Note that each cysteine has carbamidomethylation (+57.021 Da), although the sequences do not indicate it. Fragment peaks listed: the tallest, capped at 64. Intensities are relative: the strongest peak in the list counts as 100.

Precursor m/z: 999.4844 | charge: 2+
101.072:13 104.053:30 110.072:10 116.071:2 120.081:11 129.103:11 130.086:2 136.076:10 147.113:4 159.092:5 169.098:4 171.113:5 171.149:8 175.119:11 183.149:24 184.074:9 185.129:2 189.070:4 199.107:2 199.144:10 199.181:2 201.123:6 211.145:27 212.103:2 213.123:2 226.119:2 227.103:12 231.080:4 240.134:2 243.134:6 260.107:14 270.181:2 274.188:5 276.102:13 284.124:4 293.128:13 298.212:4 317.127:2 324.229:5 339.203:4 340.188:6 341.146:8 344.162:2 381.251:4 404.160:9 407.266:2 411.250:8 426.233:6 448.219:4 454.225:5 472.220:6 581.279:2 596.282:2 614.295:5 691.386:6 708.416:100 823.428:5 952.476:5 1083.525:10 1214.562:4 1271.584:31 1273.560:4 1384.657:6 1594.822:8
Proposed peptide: SGMQPLIGMMEDPSLHVR
Reliability: 0.99
Modified residues: none
Formula: C84H140N24O26S3
Calculated monoisotopic mass: 1996.9533 Da
Error: +0.5 ppm
Cleavages seen: 12 of 17
Protein's organism: Neurospora crassa
Neutral mass: 1996.954 Da
Peak assignments: 101.07 imm(Q); 104.05 imm(M); 110.07 imm(H); 171.11 internal IG; 175.12 y1; 183.15 internal PL-CO; 189.07 internal GM; 201.12 internal SL; 211.15 internal PL; 226.12 internal QP; 260.11 internal MQ; 274.19 y2; 276.10 b3; 317.13 internal GMQ; 324.23 internal PLI; 339.20 internal QPL; 381.25 internal PLIG; 404.16 b4; 411.25 y3; 596.28 b6-H2O; 614.30 b6; 691.39 y6-NH3; 708.42 y6; 823.43 y7; 952.48 y8; 1083.53 y9; 1214.56 y10; 1271.58 y11; 1384.66 y12; 1594.82 y14

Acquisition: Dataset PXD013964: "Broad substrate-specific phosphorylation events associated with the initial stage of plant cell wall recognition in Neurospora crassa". Sample species: Neurospora crassa. Experimental condition: strain: FGSC 2489; genotype: wild type; medium: Vogel's salts, pre-grown on 2% sucrose; treatment: D-galacturonic acid + L-rhamnose; dose: 1 mM each; time: 2 minute. The protein sample was treated with trypsin for digestion. The data come from Q Exactive.